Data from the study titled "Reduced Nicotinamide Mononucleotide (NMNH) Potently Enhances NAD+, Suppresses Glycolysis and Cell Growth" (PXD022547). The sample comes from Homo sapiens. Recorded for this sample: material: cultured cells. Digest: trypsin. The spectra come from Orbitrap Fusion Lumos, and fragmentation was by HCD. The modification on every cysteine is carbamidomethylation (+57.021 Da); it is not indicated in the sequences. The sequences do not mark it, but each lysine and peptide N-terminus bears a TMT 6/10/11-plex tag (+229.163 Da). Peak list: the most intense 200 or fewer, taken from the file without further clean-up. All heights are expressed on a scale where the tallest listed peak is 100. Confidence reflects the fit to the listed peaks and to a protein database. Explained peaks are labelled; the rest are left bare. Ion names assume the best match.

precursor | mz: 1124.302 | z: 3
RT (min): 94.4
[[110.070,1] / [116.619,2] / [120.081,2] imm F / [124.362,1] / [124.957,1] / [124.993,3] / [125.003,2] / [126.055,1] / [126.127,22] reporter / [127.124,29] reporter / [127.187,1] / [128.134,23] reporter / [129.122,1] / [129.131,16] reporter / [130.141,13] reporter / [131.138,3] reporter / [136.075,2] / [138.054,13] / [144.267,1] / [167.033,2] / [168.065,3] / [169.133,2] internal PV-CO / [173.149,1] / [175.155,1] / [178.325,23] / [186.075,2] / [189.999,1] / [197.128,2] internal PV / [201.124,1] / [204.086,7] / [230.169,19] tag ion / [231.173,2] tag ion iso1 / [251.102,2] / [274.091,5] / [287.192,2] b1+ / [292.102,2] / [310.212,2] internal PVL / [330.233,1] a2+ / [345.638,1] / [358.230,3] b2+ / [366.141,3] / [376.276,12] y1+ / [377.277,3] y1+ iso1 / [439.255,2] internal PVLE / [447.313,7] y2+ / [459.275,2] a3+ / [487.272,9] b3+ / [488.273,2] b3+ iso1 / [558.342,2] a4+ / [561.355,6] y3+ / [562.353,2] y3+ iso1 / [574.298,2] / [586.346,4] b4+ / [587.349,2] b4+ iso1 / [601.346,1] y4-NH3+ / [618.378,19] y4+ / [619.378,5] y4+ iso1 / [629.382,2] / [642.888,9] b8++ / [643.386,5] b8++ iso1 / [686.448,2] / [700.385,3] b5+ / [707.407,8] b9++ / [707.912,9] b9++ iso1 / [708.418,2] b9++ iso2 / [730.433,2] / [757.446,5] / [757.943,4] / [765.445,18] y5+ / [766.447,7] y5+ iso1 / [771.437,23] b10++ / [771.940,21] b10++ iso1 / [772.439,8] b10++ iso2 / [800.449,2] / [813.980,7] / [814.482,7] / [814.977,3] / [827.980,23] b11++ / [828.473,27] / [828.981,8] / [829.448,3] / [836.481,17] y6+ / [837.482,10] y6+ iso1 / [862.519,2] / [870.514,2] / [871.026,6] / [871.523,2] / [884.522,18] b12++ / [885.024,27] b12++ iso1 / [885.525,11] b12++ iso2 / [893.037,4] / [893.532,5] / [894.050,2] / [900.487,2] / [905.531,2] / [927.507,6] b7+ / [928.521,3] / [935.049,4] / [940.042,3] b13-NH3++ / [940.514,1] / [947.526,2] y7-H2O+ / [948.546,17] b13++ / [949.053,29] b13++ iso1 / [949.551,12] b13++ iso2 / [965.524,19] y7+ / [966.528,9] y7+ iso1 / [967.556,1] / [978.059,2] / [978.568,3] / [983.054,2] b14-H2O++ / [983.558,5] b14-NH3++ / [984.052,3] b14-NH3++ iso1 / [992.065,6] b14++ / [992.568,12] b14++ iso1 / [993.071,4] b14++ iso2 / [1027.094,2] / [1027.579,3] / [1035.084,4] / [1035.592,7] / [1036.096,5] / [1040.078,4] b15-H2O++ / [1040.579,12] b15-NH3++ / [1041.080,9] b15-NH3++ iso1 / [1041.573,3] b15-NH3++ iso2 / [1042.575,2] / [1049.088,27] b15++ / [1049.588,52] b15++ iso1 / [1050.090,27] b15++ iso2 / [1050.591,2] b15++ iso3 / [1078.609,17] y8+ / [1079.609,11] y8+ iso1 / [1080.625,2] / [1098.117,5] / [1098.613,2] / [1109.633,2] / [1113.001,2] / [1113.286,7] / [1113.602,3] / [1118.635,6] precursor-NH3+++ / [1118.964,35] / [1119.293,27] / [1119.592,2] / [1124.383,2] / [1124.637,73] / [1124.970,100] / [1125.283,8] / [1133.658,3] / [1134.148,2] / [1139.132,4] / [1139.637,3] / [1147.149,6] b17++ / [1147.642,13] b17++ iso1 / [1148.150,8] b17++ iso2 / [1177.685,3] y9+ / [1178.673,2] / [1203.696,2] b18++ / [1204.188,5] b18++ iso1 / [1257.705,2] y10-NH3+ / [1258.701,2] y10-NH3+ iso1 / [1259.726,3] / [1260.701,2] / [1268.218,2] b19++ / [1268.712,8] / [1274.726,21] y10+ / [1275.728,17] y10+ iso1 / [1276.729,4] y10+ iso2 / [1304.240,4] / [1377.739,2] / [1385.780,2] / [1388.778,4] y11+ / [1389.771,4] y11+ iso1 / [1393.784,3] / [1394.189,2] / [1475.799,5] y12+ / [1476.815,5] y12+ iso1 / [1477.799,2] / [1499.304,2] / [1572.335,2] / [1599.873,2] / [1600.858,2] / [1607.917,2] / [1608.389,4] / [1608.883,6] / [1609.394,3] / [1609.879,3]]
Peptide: GAEVNQVKEQLLQSNPVLEAFGNAK
ID confidence: very strong
Formula: C141[13C]12H251N36[15N]3O45
Calculated mass: 3369.8865 Da
Bonds covered: 23 of 24
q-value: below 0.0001
From protein: Unconventional myosin-Ib (MYO1B, O43795)
Position in protein: 132-156
Order taken from the database: Q6-V7